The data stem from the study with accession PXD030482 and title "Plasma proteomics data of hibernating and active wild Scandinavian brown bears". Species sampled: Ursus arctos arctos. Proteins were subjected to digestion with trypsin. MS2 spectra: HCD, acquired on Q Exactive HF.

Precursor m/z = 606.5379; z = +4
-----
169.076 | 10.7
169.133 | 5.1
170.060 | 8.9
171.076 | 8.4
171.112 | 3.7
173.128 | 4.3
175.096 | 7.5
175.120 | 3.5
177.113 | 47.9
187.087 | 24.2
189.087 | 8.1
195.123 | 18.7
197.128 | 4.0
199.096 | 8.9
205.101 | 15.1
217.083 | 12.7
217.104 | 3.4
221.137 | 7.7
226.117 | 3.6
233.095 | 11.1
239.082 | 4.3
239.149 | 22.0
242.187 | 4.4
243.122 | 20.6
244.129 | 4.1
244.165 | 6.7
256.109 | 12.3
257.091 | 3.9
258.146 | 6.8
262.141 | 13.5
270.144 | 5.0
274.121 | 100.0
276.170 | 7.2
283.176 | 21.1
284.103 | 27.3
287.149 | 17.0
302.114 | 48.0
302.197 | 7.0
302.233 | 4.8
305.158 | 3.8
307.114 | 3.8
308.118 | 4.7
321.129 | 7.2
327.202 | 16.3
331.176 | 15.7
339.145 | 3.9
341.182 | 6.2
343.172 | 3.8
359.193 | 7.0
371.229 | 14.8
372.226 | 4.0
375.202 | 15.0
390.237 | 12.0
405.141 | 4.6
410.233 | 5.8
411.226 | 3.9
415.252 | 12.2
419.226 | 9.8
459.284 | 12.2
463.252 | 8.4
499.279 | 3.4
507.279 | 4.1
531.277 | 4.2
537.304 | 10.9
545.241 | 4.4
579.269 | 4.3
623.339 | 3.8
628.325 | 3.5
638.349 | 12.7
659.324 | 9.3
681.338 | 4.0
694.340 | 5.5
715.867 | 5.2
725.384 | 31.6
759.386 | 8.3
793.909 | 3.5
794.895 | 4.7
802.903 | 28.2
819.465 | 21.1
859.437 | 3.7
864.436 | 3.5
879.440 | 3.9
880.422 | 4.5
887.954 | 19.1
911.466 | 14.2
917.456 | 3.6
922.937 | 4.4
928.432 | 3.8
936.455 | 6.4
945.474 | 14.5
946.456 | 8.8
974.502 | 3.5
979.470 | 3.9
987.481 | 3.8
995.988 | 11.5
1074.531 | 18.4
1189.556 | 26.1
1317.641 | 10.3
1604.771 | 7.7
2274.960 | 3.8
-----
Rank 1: DWMTDGISSLKDYWSTFKDK
ID confidence: 0.99
PTMs: none | Molecular formula: C110H159N25O35S | Intensity explained: 50% | Bonds covered: 17 of 19 | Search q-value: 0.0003 | Protein match: Apolipoprotein C-III (APOC3, A0A452S109) | Observed mass: 2422.122 Da
Peak identities: 274.121 is a2; 302.114 is b2; 725.384 is y6; 802.903 is y13^2+; 284.103 is b2-H2O; 1189.556 is y9; 887.954 is y15^2+; 1074.531 is y8; 205.101 is int. MT-CO; 945.474 is y16^2+; 911.466 is y7; 262.141 is y2; 217.083 is int. TD; 638.349 is y5; 390.237 is y3; 995.988 is y17^2+; 233.095 is int. MT; 537.304 is y4; 1317.641 is y10; 659.324 is y10^2+; 171.076 is int. ST-H2O; 759.386 is y12^2+; 189.087 is int. ST; 1604.771 is y13; 276.170 is int. FK; 258.146 is int. GIS; 936.455 is y16-H2O^2+; 715.867 is y11^2+; 405.141 is int. MTDG; 242.187 is int. LK; 244.129 is y2-H2O; 372.226 is y3-H2O; 879.440 is y15-NH3^2+; 987.481 is y17-NH3^2+; 171.112 is int. GI; 859.437 is y14^2+; 793.909 is y13-H2O^2+